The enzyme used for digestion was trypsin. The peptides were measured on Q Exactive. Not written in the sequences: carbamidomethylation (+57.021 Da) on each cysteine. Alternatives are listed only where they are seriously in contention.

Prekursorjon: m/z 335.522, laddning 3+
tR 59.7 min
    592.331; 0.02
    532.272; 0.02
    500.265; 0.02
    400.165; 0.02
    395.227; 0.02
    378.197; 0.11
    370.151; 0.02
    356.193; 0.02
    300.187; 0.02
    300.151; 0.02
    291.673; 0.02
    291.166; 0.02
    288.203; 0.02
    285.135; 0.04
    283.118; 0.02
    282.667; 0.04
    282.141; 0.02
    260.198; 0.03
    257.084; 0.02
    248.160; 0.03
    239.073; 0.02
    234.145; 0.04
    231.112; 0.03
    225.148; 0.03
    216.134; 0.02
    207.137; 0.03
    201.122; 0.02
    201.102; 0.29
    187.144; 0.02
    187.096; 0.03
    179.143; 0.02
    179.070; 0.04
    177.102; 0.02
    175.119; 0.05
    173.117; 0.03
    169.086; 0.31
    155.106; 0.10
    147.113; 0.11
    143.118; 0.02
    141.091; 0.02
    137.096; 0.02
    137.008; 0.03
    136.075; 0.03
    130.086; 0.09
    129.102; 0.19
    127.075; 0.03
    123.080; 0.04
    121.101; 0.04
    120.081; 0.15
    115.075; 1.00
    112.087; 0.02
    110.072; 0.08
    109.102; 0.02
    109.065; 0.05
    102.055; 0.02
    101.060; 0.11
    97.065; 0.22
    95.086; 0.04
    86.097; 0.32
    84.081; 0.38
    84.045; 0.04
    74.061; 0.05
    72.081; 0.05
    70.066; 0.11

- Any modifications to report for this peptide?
  Negative.

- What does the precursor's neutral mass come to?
  1003.544 Da [(m/z − 1.00728) × 3].

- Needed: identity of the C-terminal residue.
  Lysine, i.e. K.

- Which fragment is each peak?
  147.113 (y1); 74.061 (y1++); 234.145 (y2); 291.166 (y3); 378.197 (y4); 592.331 (y6); 129.102 (y1-H2O); 130.086 (y1-NH3); 216.134 (y2-H2O); 109.065 (y2-NH3++); 356.193 (y7-H2O++); 84.081 (imm. K-NH3); 86.097 (imm. L/I); 110.072 (imm. H); 120.081 (imm. F)

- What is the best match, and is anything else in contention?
  1. KFHTISGSK (prob. 99%)

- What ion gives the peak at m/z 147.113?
  The ion y1 accounts for m/z 147.113: the last residue (K), charge 1+.

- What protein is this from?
  Heterogeneous nuclear ribonucleoprotein A/B (HNRNPAB, H9YVR7, Macaca mulatta), residues 215 to 223; number of other genes with the same peptide: 1.

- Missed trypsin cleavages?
  No cut occurred after K1, so the count is 1.

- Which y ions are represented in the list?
  y1, y2, y3, y4 and y6.